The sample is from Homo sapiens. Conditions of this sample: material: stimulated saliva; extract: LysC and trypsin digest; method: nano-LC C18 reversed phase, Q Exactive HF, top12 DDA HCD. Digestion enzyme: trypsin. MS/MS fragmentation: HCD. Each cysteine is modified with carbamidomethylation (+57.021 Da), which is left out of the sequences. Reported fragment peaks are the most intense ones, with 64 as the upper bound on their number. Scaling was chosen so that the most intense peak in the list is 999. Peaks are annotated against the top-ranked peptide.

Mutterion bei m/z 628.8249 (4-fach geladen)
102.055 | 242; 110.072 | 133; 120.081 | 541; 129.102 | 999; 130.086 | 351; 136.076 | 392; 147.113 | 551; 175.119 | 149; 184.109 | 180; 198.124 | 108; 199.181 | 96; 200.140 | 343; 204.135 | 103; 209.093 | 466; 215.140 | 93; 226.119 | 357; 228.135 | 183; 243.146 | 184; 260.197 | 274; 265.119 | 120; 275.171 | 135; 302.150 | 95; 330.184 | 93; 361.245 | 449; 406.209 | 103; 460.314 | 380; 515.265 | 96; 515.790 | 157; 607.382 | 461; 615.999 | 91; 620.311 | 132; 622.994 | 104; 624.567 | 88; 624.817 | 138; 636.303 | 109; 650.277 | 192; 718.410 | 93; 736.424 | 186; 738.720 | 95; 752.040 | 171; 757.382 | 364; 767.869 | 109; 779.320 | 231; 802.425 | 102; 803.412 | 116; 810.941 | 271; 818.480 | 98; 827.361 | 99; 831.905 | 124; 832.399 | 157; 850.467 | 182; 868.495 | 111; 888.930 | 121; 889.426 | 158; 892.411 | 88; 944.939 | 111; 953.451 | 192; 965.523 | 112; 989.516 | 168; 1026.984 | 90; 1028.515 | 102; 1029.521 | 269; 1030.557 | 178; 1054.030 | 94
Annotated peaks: {"147.11": "y1 +K", "260.20": "y2 +L", "361.25": "y3 +T", "460.31": "y4 +V", "607.38": "y5 +F", "736.42": "y6 +E", "850.47": "y7 +N", "810.94": "y14 2+", "989.52": "y17 2+ +DEI", "1054.03": "y18 2+ +E", "757.38": "y19 3+ +Y", "243.15": "b2 +NK", "406.21": "b3 +Y", "650.28": "b5 +ED", "779.32": "b6 +E", "892.41": "b7 +I", "831.91": "b14 2+", "888.93": "b15 2+ +N", "953.45": "b16 2+ +E", "1026.98": "b17 2+ +F", "129.10": "y1-H2O", "130.09": "y1-NH3", "718.41": "y6-H2O", "802.43": "y14-NH3 2+", "226.12": "b2-NH3", "944.94": "b16-NH3 2+", "624.57": "p-NH3 4+", "200.14": "internal IN-CO", "215.14": "internal TL", "228.14": "internal IN", "102.06": "imm. E", "120.08": "imm. F", "136.08": "imm. Y", "624.82": "p-NH3 4+ isotope", "832.40": "b14 2+ isotope", "889.43": "b15 2+ isotope"}
Putative peptide: NKYEDEINKRTAAENEFVTLK (confidence 0.99)
Intensity explained: 70% | Bond coverage: 13 of 20